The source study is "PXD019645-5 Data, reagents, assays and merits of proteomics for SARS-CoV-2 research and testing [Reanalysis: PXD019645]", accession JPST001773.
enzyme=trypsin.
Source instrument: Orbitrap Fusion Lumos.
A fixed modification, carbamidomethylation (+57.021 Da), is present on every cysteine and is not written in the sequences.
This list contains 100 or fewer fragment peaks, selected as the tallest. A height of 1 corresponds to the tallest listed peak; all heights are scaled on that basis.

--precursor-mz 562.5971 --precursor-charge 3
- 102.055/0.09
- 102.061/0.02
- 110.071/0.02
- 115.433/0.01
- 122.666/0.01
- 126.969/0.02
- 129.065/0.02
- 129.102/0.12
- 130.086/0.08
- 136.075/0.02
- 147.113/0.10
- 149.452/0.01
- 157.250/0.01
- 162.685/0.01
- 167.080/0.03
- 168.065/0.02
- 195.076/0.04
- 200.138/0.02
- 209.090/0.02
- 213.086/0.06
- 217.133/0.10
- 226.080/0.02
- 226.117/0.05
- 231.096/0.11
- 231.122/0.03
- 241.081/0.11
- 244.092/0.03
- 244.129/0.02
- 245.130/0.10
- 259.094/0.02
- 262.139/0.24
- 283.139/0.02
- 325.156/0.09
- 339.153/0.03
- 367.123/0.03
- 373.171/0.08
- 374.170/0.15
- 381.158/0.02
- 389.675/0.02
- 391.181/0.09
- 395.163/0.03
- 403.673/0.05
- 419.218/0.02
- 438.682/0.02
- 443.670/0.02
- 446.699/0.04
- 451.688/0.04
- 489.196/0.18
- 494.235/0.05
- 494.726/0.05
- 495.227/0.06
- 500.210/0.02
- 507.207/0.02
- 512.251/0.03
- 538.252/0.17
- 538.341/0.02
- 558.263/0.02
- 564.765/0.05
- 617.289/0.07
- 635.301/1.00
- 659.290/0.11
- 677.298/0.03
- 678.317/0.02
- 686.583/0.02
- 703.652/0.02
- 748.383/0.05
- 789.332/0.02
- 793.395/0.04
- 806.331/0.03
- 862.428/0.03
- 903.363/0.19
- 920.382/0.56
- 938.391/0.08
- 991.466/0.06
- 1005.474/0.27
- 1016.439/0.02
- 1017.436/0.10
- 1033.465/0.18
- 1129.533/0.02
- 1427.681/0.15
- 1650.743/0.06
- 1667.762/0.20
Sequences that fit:
1. EEGNKHENIPFEDK	0.99
Modified residues: none
Molecular formula: C72H108N20O27
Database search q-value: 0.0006
Precursor neutral mass: 1684.769 Da
Stretches of unproven order: G3-K5
Peaks accounted for: a1 102.055, Imm-H 110.071, y1-H2O 129.102, y1-NH3 130.086, y1 147.113, int PF-CO 217.133, int EN-H2O 226.080, a2 231.096, b2-H2O 241.081, int EN 244.092, y2-H2O 244.129, int PF 245.130, b2 259.094, y2 262.139, b6-H2O++ 339.153, y3-H2O 373.171, int PFE 374.170, y3 391.181, b7-H2O++ 403.673, int PFED 489.196, int HENI 494.235, y4 538.252, y9++ 564.765, y5-H2O 617.289, y5 635.301, b6-H2O 677.298, y6 748.383, b7-H2O 806.331, y7 862.428, b8-H2O 920.382, b8 938.391, y8 991.466, b9-H2O 1033.465, y12 1427.681